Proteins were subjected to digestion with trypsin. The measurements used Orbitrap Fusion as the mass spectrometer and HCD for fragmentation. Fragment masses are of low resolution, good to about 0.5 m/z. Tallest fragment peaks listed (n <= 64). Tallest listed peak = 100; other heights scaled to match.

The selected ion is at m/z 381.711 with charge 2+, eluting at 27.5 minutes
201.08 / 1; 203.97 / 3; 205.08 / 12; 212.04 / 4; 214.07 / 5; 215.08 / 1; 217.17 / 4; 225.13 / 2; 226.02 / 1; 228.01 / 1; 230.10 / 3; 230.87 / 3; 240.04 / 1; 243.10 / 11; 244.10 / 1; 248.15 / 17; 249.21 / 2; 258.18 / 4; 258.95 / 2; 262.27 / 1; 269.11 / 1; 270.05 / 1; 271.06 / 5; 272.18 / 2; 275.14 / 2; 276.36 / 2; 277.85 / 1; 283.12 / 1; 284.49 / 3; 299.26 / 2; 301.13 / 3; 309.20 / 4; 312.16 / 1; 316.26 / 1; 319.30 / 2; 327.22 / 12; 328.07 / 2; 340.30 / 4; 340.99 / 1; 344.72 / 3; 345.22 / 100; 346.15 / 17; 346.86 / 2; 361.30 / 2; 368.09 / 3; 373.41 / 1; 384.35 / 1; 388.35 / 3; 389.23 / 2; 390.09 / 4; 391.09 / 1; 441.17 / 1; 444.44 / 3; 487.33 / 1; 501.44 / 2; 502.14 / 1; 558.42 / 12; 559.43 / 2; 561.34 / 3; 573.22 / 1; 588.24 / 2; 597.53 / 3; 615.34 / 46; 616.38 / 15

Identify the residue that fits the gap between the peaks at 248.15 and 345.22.
The gap is 97.07, which matches proline (P), residue mass 97.05.

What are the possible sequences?
- FGGGVPTK (prob. 99%)

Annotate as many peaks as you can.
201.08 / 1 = n/a; 203.97 / 3 = n/a; 205.08 / 12 = b2; 212.04 / 4 = n/a; 214.07 / 5 = n/a; 215.08 / 1 = n/a; 217.17 / 4 = n/a; 225.13 / 2 = n/a; 226.02 / 1 = n/a; 228.01 / 1 = n/a; 230.10 / 3 = n/a; 230.87 / 3 = n/a; 240.04 / 1 = n/a; 243.10 / 11 = n/a; 244.10 / 1 = n/a; 248.15 / 17 = y2; 249.21 / 2 = n/a; 258.18 / 4 = n/a; 258.95 / 2 = n/a; 262.27 / 1 = n/a; 269.11 / 1 = n/a; 270.05 / 1 = n/a; 271.06 / 5 = n/a; 272.18 / 2 = n/a; 275.14 / 2 = n/a; 276.36 / 2 = n/a; 277.85 / 1 = n/a; 283.12 / 1 = n/a; 284.49 / 3 = n/a; 299.26 / 2 = n/a; 301.13 / 3 = b4-H2O; 309.20 / 4 = n/a; 312.16 / 1 = n/a; 316.26 / 1 = n/a; 319.30 / 2 = n/a; 327.22 / 12 = y3-H2O; 328.07 / 2 = n/a; 340.30 / 4 = n/a; 340.99 / 1 = n/a; 344.72 / 3 = n/a; 345.22 / 100 = y3; 346.15 / 17 = n/a; 346.86 / 2 = n/a; 361.30 / 2 = n/a; 368.09 / 3 = n/a; 373.41 / 1 = n/a; 384.35 / 1 = n/a; 388.35 / 3 = n/a; 389.23 / 2 = n/a; 390.09 / 4 = n/a; 391.09 / 1 = n/a; 441.17 / 1 = n/a; 444.44 / 3 = n/a; 487.33 / 1 = n/a; 501.44 / 2 = n/a; 502.14 / 1 = n/a; 558.42 / 12 = y6; 559.43 / 2 = y6 13C; 561.34 / 3 = n/a; 573.22 / 1 = n/a; 588.24 / 2 = n/a; 597.53 / 3 = n/a; 615.34 / 46 = y7; 616.38 / 15 = n/a